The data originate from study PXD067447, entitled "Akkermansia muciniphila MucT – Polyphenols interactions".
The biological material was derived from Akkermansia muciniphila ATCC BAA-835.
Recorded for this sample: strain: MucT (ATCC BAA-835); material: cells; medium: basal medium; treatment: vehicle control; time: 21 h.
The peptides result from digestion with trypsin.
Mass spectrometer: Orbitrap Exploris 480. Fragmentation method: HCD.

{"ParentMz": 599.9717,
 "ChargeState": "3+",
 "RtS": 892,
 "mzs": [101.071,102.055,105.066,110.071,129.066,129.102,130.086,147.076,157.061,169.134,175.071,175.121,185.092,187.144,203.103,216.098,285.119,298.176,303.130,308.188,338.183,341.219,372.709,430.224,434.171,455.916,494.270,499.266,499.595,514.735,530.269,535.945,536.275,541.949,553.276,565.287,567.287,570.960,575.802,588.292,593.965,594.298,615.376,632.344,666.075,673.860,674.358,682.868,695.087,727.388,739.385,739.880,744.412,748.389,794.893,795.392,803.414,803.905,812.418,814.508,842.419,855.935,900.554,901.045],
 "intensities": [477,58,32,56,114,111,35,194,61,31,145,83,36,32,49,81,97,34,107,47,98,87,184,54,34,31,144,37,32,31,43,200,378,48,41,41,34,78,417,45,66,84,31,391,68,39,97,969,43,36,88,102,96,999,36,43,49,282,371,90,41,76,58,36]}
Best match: SSQMTLYKDEQGRVR (very strong)
PTMs: none
Elemental formula: C74H124N24O26S
Calculated monoisotopic mass: 1796.8839 Da
Precursor mass error: +5.2 ppm
Matched intensity: 75%
Bond coverage: 11 of 14
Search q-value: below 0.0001
Measured neutral mass: 1796.893 Da
Order not fixed by the main ion series: Q11-V14
Assignments: {"175.121": "y1", "308.188": "y5++", "744.412": "y6", "372.709": "y6++", "430.224": "y7++", "494.270": "y8++", "575.802": "y9++", "632.344": "y10++", "682.868": "y11++", "748.389": "y12++", "812.418": "y13++", "541.949": "y13+++", "855.935": "y14++", "570.960": "y14+++", "175.071": "b2", "303.130": "b3", "434.171": "b4", "727.388": "y6-NH3", "842.419": "y7-NH3", "567.287": "y9-NH3++", "673.860": "y11-H2O++", "674.358": "y11-NH3++", "739.385": "y12-H2O++", "739.880": "y12-NH3++", "803.414": "y13-H2O++", "803.905": "y13-NH3++", "157.061": "b2-H2O", "285.119": "b3-H2O", "147.076": "a2", "593.965": "parent-H2O+++", "594.298": "parent-NH3+++", "216.098": "internal SQ", "101.071": "immonium Q", "102.055": "immonium E"}